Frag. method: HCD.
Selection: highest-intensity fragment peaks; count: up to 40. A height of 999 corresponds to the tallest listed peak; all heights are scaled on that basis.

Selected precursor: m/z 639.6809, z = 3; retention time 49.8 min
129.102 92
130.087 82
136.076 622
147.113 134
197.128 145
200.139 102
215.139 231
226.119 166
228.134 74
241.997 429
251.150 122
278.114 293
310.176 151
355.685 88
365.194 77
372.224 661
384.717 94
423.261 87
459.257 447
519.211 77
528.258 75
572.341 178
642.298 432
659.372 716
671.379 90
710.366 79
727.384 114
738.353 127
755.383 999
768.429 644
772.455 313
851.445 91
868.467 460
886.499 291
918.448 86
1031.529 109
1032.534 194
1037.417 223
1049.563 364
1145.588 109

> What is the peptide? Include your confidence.
IHNYNLIYNLSLSPQK
Match confidence: almost certain, 99%

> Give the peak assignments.
y1-18 129.10, y1-17 130.09, Imm-Y 136.08, y1 147.11, int NL-28 200.14, int PQ 226.12, int NL 228.13, b2 251.15, int NY 278.11, b3 365.19, y3 372.22, y4 459.26, b4 528.26, y5 572.34, b5 642.30, y6 659.37, a6 727.38, b6-17 738.35, b6 755.38, y7 772.46, b7-17 851.45, b7 868.47, y8 886.50, b8 1031.53, y9-17 1032.53, y9 1049.56

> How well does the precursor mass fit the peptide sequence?
Using the theoretical m/z of 639.6791, one obtains an error of +2.7 ppm.

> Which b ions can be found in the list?
b2, b3, b4, b5, b6, b7 and b8.

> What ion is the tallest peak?
Assignment for m/z 755.383: b6, i.e. the first 6 residues (IHNYNL), charge 1+.